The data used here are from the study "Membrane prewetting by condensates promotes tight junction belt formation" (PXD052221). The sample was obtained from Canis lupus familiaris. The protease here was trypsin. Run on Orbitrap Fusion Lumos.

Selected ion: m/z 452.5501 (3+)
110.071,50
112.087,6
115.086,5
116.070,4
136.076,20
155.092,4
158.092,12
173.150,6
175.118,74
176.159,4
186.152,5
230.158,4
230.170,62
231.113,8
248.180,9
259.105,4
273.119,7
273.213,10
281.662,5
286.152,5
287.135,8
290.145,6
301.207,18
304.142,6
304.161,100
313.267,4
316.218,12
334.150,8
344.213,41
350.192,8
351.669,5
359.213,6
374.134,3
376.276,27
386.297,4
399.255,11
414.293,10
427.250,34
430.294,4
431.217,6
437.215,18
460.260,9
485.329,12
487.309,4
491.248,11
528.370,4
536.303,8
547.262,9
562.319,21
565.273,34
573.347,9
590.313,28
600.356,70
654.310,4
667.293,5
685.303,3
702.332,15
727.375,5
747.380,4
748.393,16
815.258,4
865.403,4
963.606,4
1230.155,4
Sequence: [TMT6plex]-NM[Oxidation]YHQFDR (0.99)
Chemical formula: C56[13C]4H87N16[15N]O17S; Theoretical neutral mass: 1354.6291 Da; Error: -0.5 ppm; Bond coverage: 7 of 7; Order taken from the database: none
Fragment matches: [(175.118, "y1"), (290.145, "y2"), (437.215, "y3"), (565.273, "y4"), (702.332, "y5"), (351.669, "y5^2+"), (344.213, "b1"), (491.248, "b2"), (654.310, "b3"), (158.092, "y1-NH3"), (273.119, "y2-NH3"), (547.262, "y4-H2O"), (685.303, "y5-NH3"), (427.250, "b2-CH4SO"), (590.313, "b3-CH4SO"), (727.375, "b4-CH4SO"), (316.218, "a1"), (431.217, "prec-CH4SO^3+"), (110.071, "Imm-H"), (112.087, "Imm-R-NH3"), (136.076, "Imm-Y"), (230.170, "whole tag")]